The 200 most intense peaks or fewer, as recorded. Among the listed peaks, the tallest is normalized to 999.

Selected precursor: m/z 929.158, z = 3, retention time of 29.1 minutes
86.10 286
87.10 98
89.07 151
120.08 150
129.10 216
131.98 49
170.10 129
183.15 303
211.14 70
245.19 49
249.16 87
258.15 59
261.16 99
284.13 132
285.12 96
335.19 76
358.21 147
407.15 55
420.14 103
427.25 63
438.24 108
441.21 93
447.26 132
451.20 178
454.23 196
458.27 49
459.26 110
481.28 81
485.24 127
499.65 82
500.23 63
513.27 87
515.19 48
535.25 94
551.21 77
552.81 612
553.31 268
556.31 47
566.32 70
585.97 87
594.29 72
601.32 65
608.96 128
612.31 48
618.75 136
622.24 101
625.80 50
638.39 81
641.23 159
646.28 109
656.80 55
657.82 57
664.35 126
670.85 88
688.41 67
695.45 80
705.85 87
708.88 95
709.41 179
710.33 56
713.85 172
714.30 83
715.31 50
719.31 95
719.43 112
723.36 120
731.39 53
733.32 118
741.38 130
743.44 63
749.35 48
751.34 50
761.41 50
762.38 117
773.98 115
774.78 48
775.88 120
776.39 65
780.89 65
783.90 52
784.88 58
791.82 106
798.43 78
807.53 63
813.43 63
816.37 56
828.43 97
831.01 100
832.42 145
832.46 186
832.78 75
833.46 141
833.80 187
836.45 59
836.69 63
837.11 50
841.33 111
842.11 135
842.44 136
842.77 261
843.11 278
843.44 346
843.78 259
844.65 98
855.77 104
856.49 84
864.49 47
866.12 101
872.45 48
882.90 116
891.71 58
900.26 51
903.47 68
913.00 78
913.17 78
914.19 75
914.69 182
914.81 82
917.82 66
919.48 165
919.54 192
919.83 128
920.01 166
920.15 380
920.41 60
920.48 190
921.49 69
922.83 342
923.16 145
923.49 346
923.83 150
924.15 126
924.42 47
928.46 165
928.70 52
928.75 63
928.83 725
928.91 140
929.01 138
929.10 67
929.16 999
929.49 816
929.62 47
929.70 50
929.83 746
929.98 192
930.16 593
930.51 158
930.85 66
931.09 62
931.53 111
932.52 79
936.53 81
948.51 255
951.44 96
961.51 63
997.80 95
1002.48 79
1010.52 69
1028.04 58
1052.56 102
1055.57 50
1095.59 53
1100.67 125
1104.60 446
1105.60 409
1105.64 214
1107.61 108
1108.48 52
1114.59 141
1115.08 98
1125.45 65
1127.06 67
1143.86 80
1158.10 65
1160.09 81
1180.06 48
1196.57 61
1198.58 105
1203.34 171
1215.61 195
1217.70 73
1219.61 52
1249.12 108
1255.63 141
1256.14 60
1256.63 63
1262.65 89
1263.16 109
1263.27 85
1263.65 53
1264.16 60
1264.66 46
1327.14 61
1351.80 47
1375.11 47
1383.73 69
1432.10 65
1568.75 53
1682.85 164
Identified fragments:
  929.16 precursor+++
  929.49 precursor+++ isotope
  929.83 precursor+++ 2nd isotope
  552.81 y10++
  930.16 precursor+++ 3rd isotope
  1104.60 y10
  1105.60 y10 isotope
  923.49 precursor-NH3+++
  86.10 immonium L/I
  553.31 y10++ isotope
  454.23 internal-PADLG
  832.46 b8
  919.48 y8-NH3
  120.08 immonium F
  923.83 precursor-NH3+++ isotope
  832.42 b17-H2O++
  1255.63 b25++
  833.46 b8 isotope
  284.13 internal-PAD
  741.38 b15++
  775.88 b16-H2O++
  931.53 b9
  936.53 y8
  932.52 b9 isotope
  1217.70 y11
  776.39 b16-H2O++ isotope
  601.32 b13-H2O++
  784.88 b16++
  407.15 internal-SGFD
  1568.75 b16
  783.90 y14++
  1219.61 b13
  556.31 b6
Top candidate: AAEKGVYIVGSSGFDSIPADLGVIYTR - 0.90
Formula: C126H197N31O40 | Calculated mass: 2784.4334 Da | Share of listed intensity explained: 31% | Precursor neutral mass: 2784.452 Da | Residues whose order the peaks leave open: A1-V6, Y7-I8, G10-G13, F14-D15, P18-A19, D20-Y25, T26-R27

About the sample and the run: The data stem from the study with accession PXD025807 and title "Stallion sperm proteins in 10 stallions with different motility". The material is from Equus caballus. Conditions of this sample: material: spermatozoa; method: reversed-phase UHPLC, positive ESI, Q-TOF, auto MS/MS, label-free. The digest was prepared with trypsin. Which fragmentation method? CID.